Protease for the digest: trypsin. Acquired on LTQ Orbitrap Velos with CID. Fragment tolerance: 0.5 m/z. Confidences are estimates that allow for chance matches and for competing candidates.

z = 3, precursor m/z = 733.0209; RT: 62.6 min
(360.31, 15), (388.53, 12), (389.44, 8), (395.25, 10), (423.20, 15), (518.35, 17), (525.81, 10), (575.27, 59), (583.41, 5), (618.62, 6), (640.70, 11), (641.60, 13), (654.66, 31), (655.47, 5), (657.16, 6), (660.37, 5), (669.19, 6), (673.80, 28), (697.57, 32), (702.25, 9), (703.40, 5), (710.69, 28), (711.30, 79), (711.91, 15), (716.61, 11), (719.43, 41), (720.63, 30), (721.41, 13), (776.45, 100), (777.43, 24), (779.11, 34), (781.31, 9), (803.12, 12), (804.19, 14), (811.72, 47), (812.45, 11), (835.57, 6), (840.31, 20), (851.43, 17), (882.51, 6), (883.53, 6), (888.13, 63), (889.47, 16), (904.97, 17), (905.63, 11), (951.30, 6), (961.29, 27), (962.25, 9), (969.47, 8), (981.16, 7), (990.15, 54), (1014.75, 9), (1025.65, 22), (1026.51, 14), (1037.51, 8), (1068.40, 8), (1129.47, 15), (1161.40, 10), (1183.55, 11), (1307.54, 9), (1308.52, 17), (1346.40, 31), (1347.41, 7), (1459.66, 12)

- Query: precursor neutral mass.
  2196.041 Da. Working: subtract the proton mass 1.00728 from the m/z, then multiply by 3.

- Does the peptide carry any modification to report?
  No, there is none to report.

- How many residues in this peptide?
  Number of residues: 20.

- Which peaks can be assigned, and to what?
  518.35 y4; 575.27 y5; 851.43 y7; 1129.47 y9; 888.13 y16++; 990.15 y18++; 423.20 b4; 882.51 b9; 969.47 b10; 1068.40 b11; 1183.55 b12; 673.80 b13++; 1459.66 b14; 811.72 b15++; 840.31 b16++; 904.97 b17++; 981.16 y18-H2O++; 525.81 b11-H2O++; 583.41 b12-H2O++; 395.25 a4; 961.29 y17++ or b18++

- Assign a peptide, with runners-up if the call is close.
  AFGFPGYAASVDYIYGELEK
Match confidence: almost certain

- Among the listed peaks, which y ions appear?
  y4, y5, y7, y9, y16 and y18.

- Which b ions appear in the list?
  b4, b9, b10, b11, b12, b13, b14, b15, b16 and b17.